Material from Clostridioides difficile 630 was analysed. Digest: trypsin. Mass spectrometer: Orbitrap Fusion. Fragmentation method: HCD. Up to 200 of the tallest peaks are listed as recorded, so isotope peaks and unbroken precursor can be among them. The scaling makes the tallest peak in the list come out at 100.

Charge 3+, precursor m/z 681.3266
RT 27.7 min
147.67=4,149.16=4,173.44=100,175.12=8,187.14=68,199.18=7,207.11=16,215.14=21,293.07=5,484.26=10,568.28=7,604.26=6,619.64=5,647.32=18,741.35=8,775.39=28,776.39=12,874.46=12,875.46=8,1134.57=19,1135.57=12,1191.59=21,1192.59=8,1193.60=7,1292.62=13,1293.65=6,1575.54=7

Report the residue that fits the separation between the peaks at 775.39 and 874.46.
The spacing comes out at 99.07. That corresponds to valine (V), residue mass 99.07.

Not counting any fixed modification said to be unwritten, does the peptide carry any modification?
No.

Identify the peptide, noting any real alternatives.
TLSFDGETGPYVQYTHAR
How sure: 99%

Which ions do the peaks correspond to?
175.12,y1
187.14,a2
215.14,b2
484.26,y4
647.32,y5
775.39,y6
776.39,y6 M+1
874.46,y7
875.46,y7 M+1
1134.57,y9
1135.57,y9 M+1
1191.59,y10
1192.59,y10 M+1
1193.60,y10 M+2

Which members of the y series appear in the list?
y1, y4, y5, y6, y7, y9 and y10.

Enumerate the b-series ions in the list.
b2.